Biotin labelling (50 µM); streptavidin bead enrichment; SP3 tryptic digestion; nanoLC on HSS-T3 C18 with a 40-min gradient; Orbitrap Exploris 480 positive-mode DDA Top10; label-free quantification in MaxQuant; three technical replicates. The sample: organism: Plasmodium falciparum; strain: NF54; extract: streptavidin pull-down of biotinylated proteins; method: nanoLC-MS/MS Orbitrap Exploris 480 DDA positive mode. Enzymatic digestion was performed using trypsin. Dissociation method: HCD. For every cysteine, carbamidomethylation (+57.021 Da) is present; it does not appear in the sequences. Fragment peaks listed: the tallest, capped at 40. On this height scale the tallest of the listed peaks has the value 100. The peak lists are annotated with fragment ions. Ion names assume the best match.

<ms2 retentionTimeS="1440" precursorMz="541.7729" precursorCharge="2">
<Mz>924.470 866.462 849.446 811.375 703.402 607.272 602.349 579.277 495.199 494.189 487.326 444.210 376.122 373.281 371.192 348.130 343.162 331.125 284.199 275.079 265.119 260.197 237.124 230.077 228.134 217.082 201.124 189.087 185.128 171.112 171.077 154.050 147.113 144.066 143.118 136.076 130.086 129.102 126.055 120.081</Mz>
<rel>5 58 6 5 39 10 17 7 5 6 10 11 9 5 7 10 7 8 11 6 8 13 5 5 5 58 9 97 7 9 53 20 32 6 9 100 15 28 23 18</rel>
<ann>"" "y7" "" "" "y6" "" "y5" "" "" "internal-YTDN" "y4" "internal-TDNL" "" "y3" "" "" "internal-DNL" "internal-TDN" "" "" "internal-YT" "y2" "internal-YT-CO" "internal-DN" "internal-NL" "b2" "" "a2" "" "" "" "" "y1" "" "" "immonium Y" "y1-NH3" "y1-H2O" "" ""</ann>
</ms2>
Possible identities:
#1 SEYTDNLLK: 0.99
PTMs: none
Calculated monoisotopic mass: 1081.5292 Da
Mass error: +1.9 ppm
Backbone bonds with an ion: 7 of 8
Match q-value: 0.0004
Observed mass: 1081.531 Da
Stretches of unproven order: S1-E2